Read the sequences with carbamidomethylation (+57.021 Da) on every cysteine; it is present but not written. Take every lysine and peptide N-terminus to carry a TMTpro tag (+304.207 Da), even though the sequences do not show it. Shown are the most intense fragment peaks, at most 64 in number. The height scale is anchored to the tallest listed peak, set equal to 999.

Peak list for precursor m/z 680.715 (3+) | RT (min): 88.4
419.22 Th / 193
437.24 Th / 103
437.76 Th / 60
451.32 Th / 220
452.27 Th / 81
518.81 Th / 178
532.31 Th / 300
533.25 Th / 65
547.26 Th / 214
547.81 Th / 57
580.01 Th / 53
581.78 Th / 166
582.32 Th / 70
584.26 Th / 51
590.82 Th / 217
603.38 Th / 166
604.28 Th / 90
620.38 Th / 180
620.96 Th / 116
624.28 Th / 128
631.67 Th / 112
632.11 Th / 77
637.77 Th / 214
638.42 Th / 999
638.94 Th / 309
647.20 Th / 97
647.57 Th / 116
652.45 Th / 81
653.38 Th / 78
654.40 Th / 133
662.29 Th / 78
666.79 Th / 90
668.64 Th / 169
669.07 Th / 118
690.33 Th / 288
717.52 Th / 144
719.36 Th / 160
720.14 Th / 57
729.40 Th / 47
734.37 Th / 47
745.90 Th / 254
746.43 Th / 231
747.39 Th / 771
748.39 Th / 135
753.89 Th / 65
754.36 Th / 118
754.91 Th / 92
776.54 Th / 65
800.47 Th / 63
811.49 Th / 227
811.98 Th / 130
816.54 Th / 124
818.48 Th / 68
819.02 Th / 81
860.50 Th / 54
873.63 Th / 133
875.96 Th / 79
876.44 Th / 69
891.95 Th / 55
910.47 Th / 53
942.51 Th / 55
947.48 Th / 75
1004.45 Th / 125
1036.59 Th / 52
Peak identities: y3 = 419.22, y4 = 532.31, y5 = 603.38, y6 = 690.33, y7 = 747.39, y8 = 860.50, y9 = 947.48, y10 = 1004.45, y11 2+ = 584.26, y13 2+ = 662.29, b4 = 717.52, b5 = 816.54, b6 = 873.63, b7 = 1036.59, b9 2+ = 590.82, b10 2+ = 647.57, b13 2+ = 754.91, b14 2+ = 811.49, b15 2+ = 875.96, y7-H2O = 729.40, b10-H2O 2+ = 638.42, b12 2+ or y14 2+ = 719.36, y4 isotope = 533.25, y7 isotope = 748.39
Candidate: SVLIVGYGSIGSAIEDR
Assignment confidence: secure
Modifications: only the fixed ones
Formula: C84[13C]7H151N21[15N]2O29
Share of listed intensity explained: 50%
Bond coverage: 12 of 16
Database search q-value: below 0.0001
From protein: D-3-phosphoglycerate dehydrogenase (KY5_5669, A0A291QGP0)
Position in protein: 143-159
Species: Streptomyces formicae
Measured neutral mass: 2039.123 Da
Residues whose order the peaks leave open: S1-I4, D16-R17

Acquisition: The sample under study is from Streptomyces formicae. The sample: material: whole-cell biomass; medium: SFM agar; time: 5 days growth. Cleavage enzyme: trypsin. Fragmentation by CID; spectra measured on Orbitrap Eclipse. Fragment m/z values are accurate only to about 0.5.